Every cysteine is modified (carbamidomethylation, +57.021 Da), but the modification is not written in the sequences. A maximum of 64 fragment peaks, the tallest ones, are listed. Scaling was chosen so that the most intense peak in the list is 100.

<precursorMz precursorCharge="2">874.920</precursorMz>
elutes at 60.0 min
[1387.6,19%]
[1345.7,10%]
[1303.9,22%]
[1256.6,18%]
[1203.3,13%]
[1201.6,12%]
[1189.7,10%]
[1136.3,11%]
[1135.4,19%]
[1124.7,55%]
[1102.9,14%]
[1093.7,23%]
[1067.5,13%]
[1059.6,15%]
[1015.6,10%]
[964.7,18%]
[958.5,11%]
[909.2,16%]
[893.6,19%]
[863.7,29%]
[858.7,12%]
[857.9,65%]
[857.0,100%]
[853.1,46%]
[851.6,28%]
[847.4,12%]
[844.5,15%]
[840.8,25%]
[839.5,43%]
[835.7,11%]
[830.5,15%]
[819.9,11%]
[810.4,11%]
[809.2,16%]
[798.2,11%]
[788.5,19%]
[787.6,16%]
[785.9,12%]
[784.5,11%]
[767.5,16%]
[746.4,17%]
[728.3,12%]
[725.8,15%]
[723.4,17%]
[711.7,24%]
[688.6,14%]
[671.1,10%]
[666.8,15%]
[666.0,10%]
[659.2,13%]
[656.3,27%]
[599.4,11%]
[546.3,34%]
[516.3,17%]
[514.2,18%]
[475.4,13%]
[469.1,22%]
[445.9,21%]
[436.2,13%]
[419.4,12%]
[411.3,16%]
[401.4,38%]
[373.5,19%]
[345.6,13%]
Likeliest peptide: SQDDPIEAFEAAINTK
ID confidence: 99%
Could also be: n/a
PTMs: none
Calculated mass: 1747.8265 Da
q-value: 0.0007
Peptide ends: one end was not made by the enzyme
Order not fixed by the main ion series: S1-D4, P5-I6, E10-A11, N14-K16
Assignments:
546.3  y5+
656.3  b6+
1093.7  y10+
1303.9  y12+
1387.6  b13+
893.6  y8+
1256.6  b12-H2O+
964.7  y9+
746.4  y7+
767.5  y14++ or b7-H2O+
475.4  y4+
599.4  y6-H2O+
1189.7  y11-NH3+

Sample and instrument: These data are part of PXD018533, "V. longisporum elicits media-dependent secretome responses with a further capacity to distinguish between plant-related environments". Sample origin: Verticillium longisporum. Experimental condition: strain: Vl43; material: culture supernatant (exoproteome); medium: simulated xylem medium; time: 4 days in test medium after 4 days pre-culture. The digest was prepared with trypsin. MS/MS on LTQ Orbitrap Velos, fragmentation by CID. Fragment masses are of low resolution, good to about 0.5 m/z.